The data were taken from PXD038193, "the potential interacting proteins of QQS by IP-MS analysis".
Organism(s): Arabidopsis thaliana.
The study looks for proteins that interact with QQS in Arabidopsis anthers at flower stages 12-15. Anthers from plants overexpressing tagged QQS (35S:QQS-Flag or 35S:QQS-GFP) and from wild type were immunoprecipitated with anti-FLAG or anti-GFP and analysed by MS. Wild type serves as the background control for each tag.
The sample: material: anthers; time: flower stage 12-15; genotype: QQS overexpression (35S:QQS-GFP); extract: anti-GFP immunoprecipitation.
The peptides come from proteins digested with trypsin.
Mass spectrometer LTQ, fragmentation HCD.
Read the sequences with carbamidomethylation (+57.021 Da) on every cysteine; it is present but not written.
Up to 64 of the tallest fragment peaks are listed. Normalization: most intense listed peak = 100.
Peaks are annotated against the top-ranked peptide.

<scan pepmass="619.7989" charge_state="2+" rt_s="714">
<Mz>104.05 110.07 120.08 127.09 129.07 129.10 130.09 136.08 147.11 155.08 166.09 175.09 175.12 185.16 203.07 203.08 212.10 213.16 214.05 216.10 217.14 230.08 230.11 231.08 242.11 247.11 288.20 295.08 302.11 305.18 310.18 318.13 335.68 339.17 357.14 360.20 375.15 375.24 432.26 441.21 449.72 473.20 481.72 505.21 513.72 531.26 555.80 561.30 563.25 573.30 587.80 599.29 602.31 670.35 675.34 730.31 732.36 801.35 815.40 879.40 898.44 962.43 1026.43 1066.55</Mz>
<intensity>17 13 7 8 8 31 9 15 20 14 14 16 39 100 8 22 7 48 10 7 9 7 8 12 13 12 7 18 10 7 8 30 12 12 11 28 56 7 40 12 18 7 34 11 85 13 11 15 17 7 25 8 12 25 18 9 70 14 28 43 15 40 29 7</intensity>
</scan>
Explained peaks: 175.12 = y1, 288.20 = y2, 375.24 = y3, 432.26 = y4, 561.30 = y5, 675.34 = y6, 732.36 = y7, 879.40 = y8, 1026.43 = y9, 513.72 = y9^2, 563.25 = y10^2, 213.16 = b2, 360.20 = b3, 815.40 = y8-CH4SO, 962.43 = y9-CH4SO, 481.72 = y9-CH4SO^2, 505.21 = y9-NH3^2, 531.26 = y10-CH4SO^2, 185.16 = a2, 587.80 = parent-CH4SO^2, 247.11 = internal VM[Oxidation], 295.08 = internal M[Oxidation]M[Oxidation], 104.05 = M immonium
Top candidate: LVM[Oxidation]M[Oxidation]GNEGSLR (prob. 99%)
Calculated monoisotopic mass: 1237.5795 Da
Precursor error: +3.0 ppm
Matched intensity: 58%
Bond coverage: 10 of 10
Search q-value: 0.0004
Observed mass: 1237.583 Da
Order not fixed by the main ion series: none